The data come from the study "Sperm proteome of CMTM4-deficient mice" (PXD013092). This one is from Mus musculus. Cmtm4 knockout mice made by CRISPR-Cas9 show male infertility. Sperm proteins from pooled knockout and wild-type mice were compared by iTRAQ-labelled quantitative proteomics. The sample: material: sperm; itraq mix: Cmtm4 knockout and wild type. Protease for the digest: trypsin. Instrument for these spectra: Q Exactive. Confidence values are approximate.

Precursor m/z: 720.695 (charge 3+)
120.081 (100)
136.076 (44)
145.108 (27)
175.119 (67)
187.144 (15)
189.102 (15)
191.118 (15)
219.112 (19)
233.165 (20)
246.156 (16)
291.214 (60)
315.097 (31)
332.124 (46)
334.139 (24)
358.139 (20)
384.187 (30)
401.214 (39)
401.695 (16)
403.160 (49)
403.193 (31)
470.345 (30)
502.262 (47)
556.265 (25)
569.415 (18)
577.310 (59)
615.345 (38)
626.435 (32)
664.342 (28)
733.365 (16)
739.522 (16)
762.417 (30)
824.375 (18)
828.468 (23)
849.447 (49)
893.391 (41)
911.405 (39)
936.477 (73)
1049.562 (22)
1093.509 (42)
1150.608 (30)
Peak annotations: F immonium (120.081); cleaved tag (145.108); y1 (175.119); y3-NH3 (384.187); y3 (401.214); y4 (502.262); b4 (577.310); y5 (615.345); b5 (664.342); y6 (762.417); b6 (824.375); y7 (849.447); b7-H2O (893.391); b7 (911.405); y8 (936.477); y9 (1049.562); b9-H2O (1093.509); y10 (1150.608)
Putative peptide: [iTRAQ4plex]-LFGDSC[Carbamidomethyl]SVTLSSFLTPER, probability 99%
Modifications: an iTRAQ 4-plex tag on the N-terminus and carbamidomethylation on C6 | Chemical formula: C92[13C]3H150N23[15N]O31S | Cleavages seen: 13 of 17 | Source protein: Alpha-mannosidase 2C1 (Man2c1, Q91W89) | Organism: Mus musculus | Precursor neutral mass: 2159.063 Da | Residues the ladder does not order: L1-D4, P16-E17